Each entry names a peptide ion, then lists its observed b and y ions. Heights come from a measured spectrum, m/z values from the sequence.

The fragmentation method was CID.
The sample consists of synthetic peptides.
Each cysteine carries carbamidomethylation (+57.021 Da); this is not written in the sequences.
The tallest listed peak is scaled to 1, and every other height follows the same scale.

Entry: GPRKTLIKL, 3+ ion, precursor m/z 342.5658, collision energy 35
132.102:0.06 (y1)
155.081:0.01 (b2)
156.095:0.01 (b3++)
187.144:0.08 (y3++)
220.142:0.25 (b4++)
243.686:0.18 (y4++)
260.197:0.09 (y2)
270.666:0.17 (b5++)
294.210:0.07 (y5++)
311.183:0.04 (b3)
327.208:0.16 (b6++)
358.257:0.01 (y6++)
373.281:0.33 (y3)
383.750:0.14 (b7++)
436.308:0.02 (y7++)
439.278:1.00 (b4)
484.834:0.01 (y8++)
486.365:0.29 (y4)
540.325:0.02 (b5)
587.413:0.04 (y5)
653.409:0.02 (b6)
715.508:0.01 (y6)
766.493:0.04 (b7)

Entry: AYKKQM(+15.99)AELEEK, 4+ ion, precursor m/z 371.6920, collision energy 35
138.581:0.01 (y2++)
147.113:0.03 (y1)
164.437:0.01 (b4+++)
182.105:0.01 (b3++)
203.103:0.04 (y3++)
207.124:0.03 (b5+++)
235.108:0.04 (b2)
246.152:0.01 (b4++)
256.135:0.01 (b6+++)
259.645:0.09 (y4++)
276.155:0.27 (y2)
279.814:0.04 (b7+++)
310.182:0.01 (b5++)
322.829:0.45 (b8+++)
359.685:0.09 (y6++)
360.523:0.14 (b9+++)
363.203:0.80 (b3)
374.522:0.01 (y9+++)
383.699:0.01 (b6++)
403.538:0.31 (b10+++)
405.198:0.34 (y3)
417.220:0.02 (y10+++)
419.218:0.04 (b7++)
446.552:0.01 (b11+++)
471.575:0.04 (y11+++)
483.739:1.00 (b8++)
491.298:0.01 (b4)
497.232:0.01 (y8++)
518.282:0.11 (y4)
540.281:0.66 (b9++)
561.279:0.01 (y9++)
604.803:0.02 (b10++)
619.356:0.01 (b5)
647.325:0.01 (y5)
669.324:0.01 (b11++)
718.362:0.01 (y6)

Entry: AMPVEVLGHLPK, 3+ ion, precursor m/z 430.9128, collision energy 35
147.113:0.01 (y1)
179.128:0.01 (y3++)
203.085:0.07 (b2)
244.166:0.01 (y2)
276.169:0.01 (y5++)
300.138:0.01 (b3)
357.250:0.01 (y3)
382.245:0.01 (y7++)
399.206:0.01 (b4)
446.766:0.01 (y8++)
467.744:0.01 (b9++)
494.309:0.01 (y4)
496.300:0.01 (y9++)
524.286:0.01 (b10++)
528.249:0.01 (b5)
544.827:1.00 (y10++)
551.330:0.01 (y5)
610.347:0.01 (y11++)
627.317:0.01 (b6)
664.414:0.01 (y6)
763.482:0.01 (y7)
892.525:0.01 (y8)
1047.566:0.01 (b10)

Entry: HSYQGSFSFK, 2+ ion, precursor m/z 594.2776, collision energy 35
225.098:0.42 (b2)
287.124:0.01 (b5++)
294.181:0.12 (y2)
308.160:0.01 (y5++)
330.640:0.01 (b6++)
381.213:0.14 (y3)
388.162:0.08 (b3)
400.701:0.01 (y7++)
404.175:0.01 (b7++)
447.691:0.01 (b8++)
482.232:0.01 (y8++)
516.220:0.12 (b4)
521.225:0.02 (b9++)
525.748:0.01 (y9++)
528.282:0.08 (y4)
573.242:0.11 (b5)
615.314:0.04 (y5)
660.274:0.06 (b6)
672.335:0.32 (y6)
800.394:0.26 (y7)
807.342:0.09 (b7)
894.374:0.12 (b8)
963.457:1.00 (y8)
1041.443:0.16 (b9)
1050.489:0.83 (y9)

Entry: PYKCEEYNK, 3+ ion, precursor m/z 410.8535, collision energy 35
131.081:0.01 (y2++)
147.113:0.12 (y1)
261.123:0.11 (b2)
261.156:0.11 (y2)
275.128:0.08 (b4++)
277.134:0.03 (y4++)
339.649:0.12 (b5++)
389.218:0.89 (b3)
404.171:0.89 (b6++)
421.671:0.40 (y6++)
424.219:0.12 (y3)
485.702:0.63 (b7++)
485.719:0.63 (y7++)
542.724:0.26 (b8++)
549.249:0.39 (b4)
553.262:0.13 (y4)
567.250:1.00 (y8++)
678.292:0.01 (b5)
682.304:0.05 (y5)
807.334:0.02 (b6)
842.335:0.11 (y6)
970.398:0.02 (b7)
970.430:0.02 (y7)

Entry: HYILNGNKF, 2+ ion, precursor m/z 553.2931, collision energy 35
166.086:0.10 (y1)
233.126:0.01 (y4++)
264.152:0.01 (b4++)
290.148:0.01 (y5++)
294.181:0.15 (y2)
301.130:1.00 (b2)
321.174:0.01 (b5++)
349.685:0.01 (b6++)
403.232:0.01 (y7++)
408.224:0.04 (y3)
414.214:0.42 (b3)
465.246:0.11 (y4)
484.764:0.03 (y8++)
527.298:0.48 (b4)
579.289:0.15 (y5)
641.341:0.29 (b5)
692.373:0.36 (y6)
698.362:0.16 (b6)
805.457:0.95 (y7)
812.405:0.52 (b7)
940.500:0.17 (b8)
968.520:0.44 (y8)